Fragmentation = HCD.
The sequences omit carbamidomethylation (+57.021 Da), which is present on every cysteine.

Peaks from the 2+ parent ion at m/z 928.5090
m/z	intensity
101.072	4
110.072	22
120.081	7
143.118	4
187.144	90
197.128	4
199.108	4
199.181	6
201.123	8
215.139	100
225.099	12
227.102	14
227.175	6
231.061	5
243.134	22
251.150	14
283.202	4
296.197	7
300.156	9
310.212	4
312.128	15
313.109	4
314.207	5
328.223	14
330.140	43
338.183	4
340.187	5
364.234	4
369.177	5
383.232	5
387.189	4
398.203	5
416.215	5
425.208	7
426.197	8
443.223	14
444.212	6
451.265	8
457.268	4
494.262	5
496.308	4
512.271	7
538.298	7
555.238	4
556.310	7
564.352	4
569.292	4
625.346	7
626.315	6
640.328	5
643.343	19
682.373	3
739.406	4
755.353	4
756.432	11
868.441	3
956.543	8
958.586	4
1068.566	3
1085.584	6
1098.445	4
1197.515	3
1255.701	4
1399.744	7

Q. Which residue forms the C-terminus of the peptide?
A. The residue is serine (S).

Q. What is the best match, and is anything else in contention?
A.
1) TLLEGSGLESIISIIHSS	99%

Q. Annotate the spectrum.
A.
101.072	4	unknown
110.072	22	imm. H
120.081	7	unknown
143.118	4	unknown
187.144	90	a2+
197.128	4	b2-H2O+
199.108	4	unknown
199.181	6	int. LL-CO
201.123	8	int. SI
215.139	100	b2+
225.099	12	int. HS
227.102	14	unknown
227.175	6	int. LL
231.061	5	unknown
243.134	22	int. LE
251.150	14	int. IH
283.202	4	unknown
296.197	7	int. SII-H2O
300.156	9	int. LEG
310.212	4	b3-H2O+
312.128	15	y3-H2O+
313.109	4	unknown
314.207	5	int. SII
328.223	14	b3+
330.140	43	y3+
338.183	4	int. IHS
340.187	5	unknown
364.234	4	int. IIH
369.177	5	unknown
383.232	5	unknown
387.189	4	int. LEGS
398.203	5	unknown
416.215	5	unknown
425.208	7	unknown
426.197	8	unknown
443.223	14	y4+
444.212	6	unknown
451.265	8	int. SIIH
457.268	4	b4+
494.262	5	unknown
496.308	4	unknown
512.271	7	unknown
538.298	7	y5-H2O+
555.238	4	unknown
556.310	7	y5+
564.352	4	unknown
569.292	4	unknown
625.346	7	unknown
626.315	6	unknown
640.328	5	b7-H2O+
643.343	19	y6+
682.373	3	unknown
739.406	4	unknown
755.353	4	unknown
756.432	11	y7+
868.441	3	unknown
956.543	8	y9+
958.586	4	unknown
1068.566	3	unknown
1085.584	6	y10+
1098.445	4	unknown
1197.515	3	unknown
1255.701	4	y12+
1399.744	7	y14+

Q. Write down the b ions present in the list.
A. b2, b3 and b4.